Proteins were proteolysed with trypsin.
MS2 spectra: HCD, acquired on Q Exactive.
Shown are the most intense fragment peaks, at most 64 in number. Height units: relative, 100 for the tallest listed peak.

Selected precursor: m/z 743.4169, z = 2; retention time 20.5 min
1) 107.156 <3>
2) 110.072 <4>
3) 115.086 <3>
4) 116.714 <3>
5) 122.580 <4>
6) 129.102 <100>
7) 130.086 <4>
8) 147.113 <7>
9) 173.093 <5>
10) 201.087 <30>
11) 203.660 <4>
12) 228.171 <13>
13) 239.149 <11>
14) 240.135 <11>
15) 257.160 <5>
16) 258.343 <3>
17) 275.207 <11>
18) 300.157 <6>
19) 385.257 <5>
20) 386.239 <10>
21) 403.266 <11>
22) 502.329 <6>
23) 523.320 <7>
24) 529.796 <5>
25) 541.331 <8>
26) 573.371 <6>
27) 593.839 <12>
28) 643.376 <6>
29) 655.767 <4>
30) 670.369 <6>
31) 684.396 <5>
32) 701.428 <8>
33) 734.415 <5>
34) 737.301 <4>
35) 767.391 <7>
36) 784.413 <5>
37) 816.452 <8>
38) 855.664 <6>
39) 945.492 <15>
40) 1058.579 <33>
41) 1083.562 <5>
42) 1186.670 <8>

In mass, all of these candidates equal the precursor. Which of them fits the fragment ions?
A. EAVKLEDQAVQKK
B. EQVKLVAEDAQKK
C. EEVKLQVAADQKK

A: EAVKLEDQAVQKK.

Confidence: near certain, 99%
Ion assignments:
- y1, 147.113
- y2, 275.207
- y3, 403.266
- y4, 502.329
- y5, 573.371
- y6, 701.428
- y7, 816.452
- y8, 945.492
- y9, 1058.579
- y9^2, 529.796
- y10, 1186.670
- y10^2, 593.839
- y11^2, 643.376
- b2, 201.087
- b3, 300.157
- b5, 541.331
- b6, 670.369
- b10, 1083.562
- y1-18, 129.102
- y1-17, 130.086
- y3-18, 385.257
- y3-17, 386.239
- y6-17, 684.396
- b5-18, 523.320
- b7-18, 767.391
- a2, 173.093
- precursor-18^2, 734.415
- VK internal, 228.171
- QK internal, 257.160